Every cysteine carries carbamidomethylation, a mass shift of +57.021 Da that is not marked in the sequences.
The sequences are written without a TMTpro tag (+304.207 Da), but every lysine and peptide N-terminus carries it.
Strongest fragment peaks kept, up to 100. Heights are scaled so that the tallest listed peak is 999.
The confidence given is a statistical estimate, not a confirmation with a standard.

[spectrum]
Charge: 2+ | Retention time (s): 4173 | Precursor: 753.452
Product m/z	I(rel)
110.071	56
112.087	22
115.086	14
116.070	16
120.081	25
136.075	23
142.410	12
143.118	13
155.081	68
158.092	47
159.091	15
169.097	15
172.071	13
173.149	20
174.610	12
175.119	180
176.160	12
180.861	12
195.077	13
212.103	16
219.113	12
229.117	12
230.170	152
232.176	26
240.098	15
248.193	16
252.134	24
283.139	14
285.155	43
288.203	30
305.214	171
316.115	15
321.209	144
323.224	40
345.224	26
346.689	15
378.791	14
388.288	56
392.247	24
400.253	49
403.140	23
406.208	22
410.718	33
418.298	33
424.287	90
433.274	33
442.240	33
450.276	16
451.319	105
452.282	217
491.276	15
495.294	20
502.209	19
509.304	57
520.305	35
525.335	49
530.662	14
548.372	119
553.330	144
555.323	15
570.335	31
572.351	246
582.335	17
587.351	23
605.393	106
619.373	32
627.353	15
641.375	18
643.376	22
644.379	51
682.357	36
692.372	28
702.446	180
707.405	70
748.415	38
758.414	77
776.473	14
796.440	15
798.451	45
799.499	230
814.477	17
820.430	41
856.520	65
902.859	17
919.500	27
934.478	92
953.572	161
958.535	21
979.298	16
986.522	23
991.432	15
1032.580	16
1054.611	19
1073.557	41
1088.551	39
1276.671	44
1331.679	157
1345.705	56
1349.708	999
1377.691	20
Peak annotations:
| m/z | ion |
|---|---|
| 451.32 | y1 +K |
| 548.37 | y2 +P |
| 605.39 | y3 +G |
| 702.45 | y4 +P |
| 799.50 | y5 +P |
| 400.25 | y5^2 |
| 856.52 | y6 +G |
| 953.57 | y7 +P |
| 1054.61 | y8 +T |
| 452.28 | b1 +F |
| 553.33 | b2 +T |
| 707.41 | b4 +PG |
| 958.54 | b7 +PPG |
| 424.29 | a1 |
| 525.34 | a2 |
| 252.13 | int(PGP) |
| 406.21 | int(PGPPG) |
| 120.08 | Imm-F |
| 305.21 | cleaved tag |
Suggested sequence: FTPGPPGPK (confident, 99%)
Bonds covered: 8 of 8; From protein: Structural maintenance of chromosomes flexible hinge domain-containing protein 1 (Smchd1, Q6P5D8); Taxon: Mus musculus; Precursor neutral mass: 1504.889 Da; Order taken from the database: none

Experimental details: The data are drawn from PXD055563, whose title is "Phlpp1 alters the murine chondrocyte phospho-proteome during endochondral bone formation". The sample material stems from Mus musculus. The sample: material: chondrocytes; extract: total protein (unenriched); fraction: 04. The peptides result from digestion with trypsin. Measurements were performed with Orbitrap Fusion Lumos as the instrument.